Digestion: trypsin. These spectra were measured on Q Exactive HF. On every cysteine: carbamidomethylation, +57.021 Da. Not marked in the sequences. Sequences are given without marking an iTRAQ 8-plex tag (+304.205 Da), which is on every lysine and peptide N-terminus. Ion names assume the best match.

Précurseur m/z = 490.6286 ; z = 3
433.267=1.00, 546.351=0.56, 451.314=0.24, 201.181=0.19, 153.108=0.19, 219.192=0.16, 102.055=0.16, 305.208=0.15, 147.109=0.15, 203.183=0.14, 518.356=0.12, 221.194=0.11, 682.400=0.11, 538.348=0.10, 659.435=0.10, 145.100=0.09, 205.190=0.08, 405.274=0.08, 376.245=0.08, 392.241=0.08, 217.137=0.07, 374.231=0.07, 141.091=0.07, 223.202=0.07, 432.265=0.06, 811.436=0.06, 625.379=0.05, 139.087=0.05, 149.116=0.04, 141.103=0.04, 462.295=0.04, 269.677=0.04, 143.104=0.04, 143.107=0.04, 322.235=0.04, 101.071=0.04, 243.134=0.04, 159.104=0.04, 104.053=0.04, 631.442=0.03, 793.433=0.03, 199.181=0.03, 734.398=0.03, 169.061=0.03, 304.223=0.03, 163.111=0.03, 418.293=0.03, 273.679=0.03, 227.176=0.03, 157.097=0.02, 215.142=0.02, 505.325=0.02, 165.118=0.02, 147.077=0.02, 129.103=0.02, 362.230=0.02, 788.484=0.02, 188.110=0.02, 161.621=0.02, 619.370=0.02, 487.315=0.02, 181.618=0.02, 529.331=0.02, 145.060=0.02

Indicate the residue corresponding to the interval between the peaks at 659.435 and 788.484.
It works out to 129.049, which fits glutamate (E) (residue mass 129.043).

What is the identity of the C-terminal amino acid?
K, that is, lysine.

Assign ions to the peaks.
451.314 y1+; 538.348 y2+; 269.677 y2++; 625.379 y3+; 682.400 y4+; 811.436 y5+; 433.267 b1+; 546.351 b2+; 659.435 b3+; 788.484 b4+; 793.433 y5-H2O+; 529.331 b2-NH3+; 405.274 a1+; 518.356 a2+; 631.442 a3+; 145.060 GS internal; 199.181 LL-CO internal; 227.176 LL internal; 243.134 LE internal; 101.071 Q immonium; 102.055 E immonium

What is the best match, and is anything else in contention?
QLLEGSSK [99%]

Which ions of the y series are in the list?
y1, y2, y3, y4 and y5.

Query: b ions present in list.
b1, b2, b3 and b4.